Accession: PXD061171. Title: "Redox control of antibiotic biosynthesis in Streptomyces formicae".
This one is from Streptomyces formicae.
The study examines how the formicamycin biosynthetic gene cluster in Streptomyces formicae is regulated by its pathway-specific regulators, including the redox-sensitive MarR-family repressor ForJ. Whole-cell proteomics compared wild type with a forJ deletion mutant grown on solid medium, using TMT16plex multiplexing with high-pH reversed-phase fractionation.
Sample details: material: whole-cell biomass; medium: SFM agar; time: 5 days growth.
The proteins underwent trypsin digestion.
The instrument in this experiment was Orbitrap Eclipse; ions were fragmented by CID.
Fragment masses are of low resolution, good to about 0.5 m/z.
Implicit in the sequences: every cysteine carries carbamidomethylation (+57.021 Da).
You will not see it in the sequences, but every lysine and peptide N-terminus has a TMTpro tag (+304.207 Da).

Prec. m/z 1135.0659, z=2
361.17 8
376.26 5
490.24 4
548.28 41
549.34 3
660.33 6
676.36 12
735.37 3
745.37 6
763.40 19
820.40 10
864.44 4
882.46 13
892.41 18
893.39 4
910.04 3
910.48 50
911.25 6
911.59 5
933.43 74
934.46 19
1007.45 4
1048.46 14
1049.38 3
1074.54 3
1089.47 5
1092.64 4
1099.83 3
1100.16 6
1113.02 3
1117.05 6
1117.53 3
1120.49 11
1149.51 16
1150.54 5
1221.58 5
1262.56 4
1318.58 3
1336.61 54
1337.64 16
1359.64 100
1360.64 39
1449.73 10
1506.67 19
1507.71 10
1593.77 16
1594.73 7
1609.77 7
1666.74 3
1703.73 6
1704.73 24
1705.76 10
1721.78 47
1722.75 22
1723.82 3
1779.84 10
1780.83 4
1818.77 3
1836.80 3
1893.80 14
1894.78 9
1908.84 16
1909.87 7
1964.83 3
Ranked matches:
* AGDQSFPITDLCGIEWR - 99%
PTMs: only the fixed ones
Chemical formula: C94[13C]7H154N24[15N]2O31S
Monoisotopic mass: 2268.1170 Da
Mass error: +0.1 ppm
Backbone bonds with an ion: 15 of 16
From protein: SHOCT domain-containing protein (KY5_2454, A0A291Q792)
Location: 169-185
Species: Streptomyces formicae
Neutral mass: 2268.117 Da
Peaks accounted for:
- y2+, 361.17
- y3+, 490.24
- y5+, 660.33
- y6+, 820.40
- y7+, 933.43
- y8+, 1048.46
- y9+, 1149.51
- y10+, 1262.56
- y11+, 1359.64
- y12+, 1506.67
- y13+, 1593.77
- y14+, 1721.78
- y15+, 1836.80
- y16+, 1893.80
- b1+, 376.26
- b3+, 548.28
- b4+, 676.36
- b5+, 763.40
- b6+, 910.48
- b7+, 1007.45
- b8+, 1120.49
- b9+, 1221.58
- b10+, 1336.61
- b11+, 1449.73
- b12+, 1609.77
- b13+, 1666.74
- b14+, 1779.84
- b15+, 1908.84
- y14-H2O+, 1703.73
- y14-NH3+, 1704.73
- y15-H2O+, 1818.77
- y15-H2O++, 910.04
- b5-H2O+, 745.37
- b6-H2O+, 892.41
- b10-H2O+, 1318.58
- a5+, 735.37
- a6+, 882.46
- a8+, 1092.64
- b3+ 13C, 549.34
- y7+ 13C, 934.46
- y8+ 13C, 1049.38
- y9+ 13C, 1150.54
- b10+ 13C, 1337.64
- y11+ 13C, 1360.64
- y12+ 13C, 1507.71
- y13+ 13C, 1594.73
- y14-NH3+ 13C, 1705.76
- y14+ 13C, 1722.75
- b14+ 13C, 1780.83
- y16+ 13C, 1894.78
- b15+ 13C, 1909.87